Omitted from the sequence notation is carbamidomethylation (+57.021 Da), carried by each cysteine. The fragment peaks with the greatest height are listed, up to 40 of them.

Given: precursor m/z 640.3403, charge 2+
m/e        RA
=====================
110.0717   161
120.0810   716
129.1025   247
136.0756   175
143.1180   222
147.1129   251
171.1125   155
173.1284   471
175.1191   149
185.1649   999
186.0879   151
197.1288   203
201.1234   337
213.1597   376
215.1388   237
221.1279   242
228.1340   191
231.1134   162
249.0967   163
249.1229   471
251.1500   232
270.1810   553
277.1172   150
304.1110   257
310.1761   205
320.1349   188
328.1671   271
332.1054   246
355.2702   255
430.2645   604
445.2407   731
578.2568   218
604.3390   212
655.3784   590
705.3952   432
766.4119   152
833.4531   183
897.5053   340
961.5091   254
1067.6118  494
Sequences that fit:
1. EFANIFQPSVK - high, 90%
PTMs: none | Elemental formula: C60H90N14O17 | Share of listed intensity explained: 23% | Bonds covered: 4 of 10 | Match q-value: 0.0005 | Taxon: Psylliodes chrysocephalus
Assignments: {"120.08": "immonium F", "129.10": "y1-18", "147.11": "y1", "249.12": "a2", "277.12": "b2", "430.26": "y4", "705.40": "y6"}
Another precursor seems to contribute: VIGILEPLPSNK, 2+, precursor 640.38. Ions: b2 213.16, b3 270.18, y4 445.24, y6 655.38, y8 897.51, y10 1067.61

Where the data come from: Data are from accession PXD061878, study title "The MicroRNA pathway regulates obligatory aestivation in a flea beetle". Origin (species): Psylliodes chrysocephalus. Recorded for this sample: material: whole body, adult females (pool of 4). The peptides result from digestion with trypsin. Spectra were recorded on Q Exactive using HCD fragmentation.